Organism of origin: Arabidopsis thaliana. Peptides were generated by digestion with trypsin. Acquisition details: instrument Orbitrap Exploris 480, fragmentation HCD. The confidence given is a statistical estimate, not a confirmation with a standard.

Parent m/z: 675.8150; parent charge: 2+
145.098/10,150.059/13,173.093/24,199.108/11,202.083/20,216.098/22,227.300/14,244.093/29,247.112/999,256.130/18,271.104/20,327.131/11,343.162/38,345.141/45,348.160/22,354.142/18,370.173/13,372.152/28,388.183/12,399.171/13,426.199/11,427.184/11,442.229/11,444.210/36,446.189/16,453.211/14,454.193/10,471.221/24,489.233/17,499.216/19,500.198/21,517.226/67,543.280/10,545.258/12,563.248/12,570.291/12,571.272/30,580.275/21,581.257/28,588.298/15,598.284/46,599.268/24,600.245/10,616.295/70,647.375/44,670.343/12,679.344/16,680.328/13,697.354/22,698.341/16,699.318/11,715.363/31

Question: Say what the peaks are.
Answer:
m/z 145.10: a2
m/z 150.06: y1
m/z 173.09: b2
m/z 199.11: int. TP
m/z 202.08: int. SN
m/z 216.10: int. TN
m/z 244.09: int. NE
m/z 247.11: y2
m/z 256.13: b3-H2O
m/z 327.13: int. TNE-H2O
m/z 343.16: int. NEV
m/z 345.14: int. TNE
m/z 348.16: y3
m/z 370.17: b4-H2O
m/z 388.18: b4
m/z 442.23: int. NEVV
m/z 444.21: int. TNEV
m/z 446.19: int. TTNE
m/z 489.23: a5
m/z 499.22: b5-H2O
m/z 500.20: b5-NH3
m/z 517.23: b5
m/z 588.30: a6
m/z 598.28: b6-H2O
m/z 599.27: b6-NH3
m/z 616.30: b6
m/z 697.35: b7-H2O
m/z 698.34: b7-NH3
m/z 715.36: b7

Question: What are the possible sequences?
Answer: ATTNEVVSNSTPM
Confidence in the match: 99%

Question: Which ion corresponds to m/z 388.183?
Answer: That's b4 at m/z 388.183, in other words the first 4 residues (ATTN), charge 1+.

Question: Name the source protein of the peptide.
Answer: Biotin carboxyl carrier protein of acetyl-CoA carboxylase 2, chloroplastic (BCCP2, Q9LLC1), residues 54 to 66; number of other genes with the same peptide: 1.

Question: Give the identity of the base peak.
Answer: Assignment for m/z 247.112: y2, i.e. the last 2 residues (PM), charge 1+.

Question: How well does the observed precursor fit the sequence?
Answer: The calculated m/z comes out at 675.8139, for an error of +1.6 ppm.